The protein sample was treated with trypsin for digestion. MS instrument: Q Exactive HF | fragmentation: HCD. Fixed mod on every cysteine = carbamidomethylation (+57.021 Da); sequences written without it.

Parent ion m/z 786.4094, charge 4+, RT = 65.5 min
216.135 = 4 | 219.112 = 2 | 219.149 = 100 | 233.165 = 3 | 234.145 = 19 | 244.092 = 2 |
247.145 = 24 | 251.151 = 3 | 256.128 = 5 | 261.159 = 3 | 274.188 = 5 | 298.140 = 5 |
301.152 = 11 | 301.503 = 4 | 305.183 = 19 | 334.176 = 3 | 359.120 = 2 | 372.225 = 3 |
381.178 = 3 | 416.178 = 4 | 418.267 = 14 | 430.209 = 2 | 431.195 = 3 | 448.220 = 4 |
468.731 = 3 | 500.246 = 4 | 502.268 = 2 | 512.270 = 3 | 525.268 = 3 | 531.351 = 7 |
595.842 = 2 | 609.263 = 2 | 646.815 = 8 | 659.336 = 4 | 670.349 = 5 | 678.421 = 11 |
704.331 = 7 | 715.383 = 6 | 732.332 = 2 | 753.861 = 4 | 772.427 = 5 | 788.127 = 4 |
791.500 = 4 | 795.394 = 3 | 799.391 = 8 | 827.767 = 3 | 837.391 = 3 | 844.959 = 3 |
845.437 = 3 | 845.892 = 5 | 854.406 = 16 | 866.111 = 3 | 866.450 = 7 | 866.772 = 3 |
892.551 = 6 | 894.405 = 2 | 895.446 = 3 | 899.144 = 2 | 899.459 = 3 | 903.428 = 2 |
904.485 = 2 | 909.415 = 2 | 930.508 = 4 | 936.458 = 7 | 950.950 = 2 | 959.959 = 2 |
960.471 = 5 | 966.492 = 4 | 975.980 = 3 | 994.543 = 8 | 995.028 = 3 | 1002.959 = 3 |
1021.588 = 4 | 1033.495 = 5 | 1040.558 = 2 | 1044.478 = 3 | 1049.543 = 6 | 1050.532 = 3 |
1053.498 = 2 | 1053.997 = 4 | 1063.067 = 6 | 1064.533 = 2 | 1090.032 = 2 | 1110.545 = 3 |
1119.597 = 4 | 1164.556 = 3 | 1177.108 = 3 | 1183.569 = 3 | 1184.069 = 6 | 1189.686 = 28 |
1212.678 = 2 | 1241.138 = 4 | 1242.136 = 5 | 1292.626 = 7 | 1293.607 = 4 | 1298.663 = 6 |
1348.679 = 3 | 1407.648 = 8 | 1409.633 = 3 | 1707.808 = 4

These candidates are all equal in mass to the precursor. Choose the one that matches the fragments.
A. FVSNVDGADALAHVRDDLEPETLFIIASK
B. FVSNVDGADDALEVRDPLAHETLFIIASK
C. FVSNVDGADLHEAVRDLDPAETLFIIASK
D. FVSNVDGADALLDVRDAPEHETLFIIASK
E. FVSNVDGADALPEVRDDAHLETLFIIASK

C: FVSNVDGADLHEAVRDLDPAETLFIIASK. Matching b and y ions: 18 for A, 18 for B, 22 for C, 18 for D and 19 for E.

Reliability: 0.99
Marked peaks: 234.145 y2, 305.183 y3, 418.267 y4, 531.351 y5, 678.421 y6, 791.500 y7, 892.551 y8, 1021.588 y9, 1189.686 y11, 844.959 y15^2, 994.543 y18^2, 1063.067 y19^2, 1119.597 y20^2, 1177.108 y21^2, 1241.138 y23^2, 827.767 y23^3, 1298.663 y24^2, 866.111 y24^3, 899.144 y25^3, 247.145 b2, 334.176 b3, 448.220 b4, 216.135 y2-H2O, 430.209 b4-H2O, 431.195 b4-NH3, 1707.808 b16-H2O, 854.406 b16-H2O^2, 219.149 a2, 233.165 int(LF-CO), 244.092 int(DGA), 251.151 int(LH), 261.159 int(LF), 298.140 int(PAE), 301.152 int(VSN), 359.120 int(DGAD), 416.178 int(SNVD), 500.246 int(RDLD), 512.270 int(PAETL), 659.336 int(PAETLF), 866.450 y24^3+i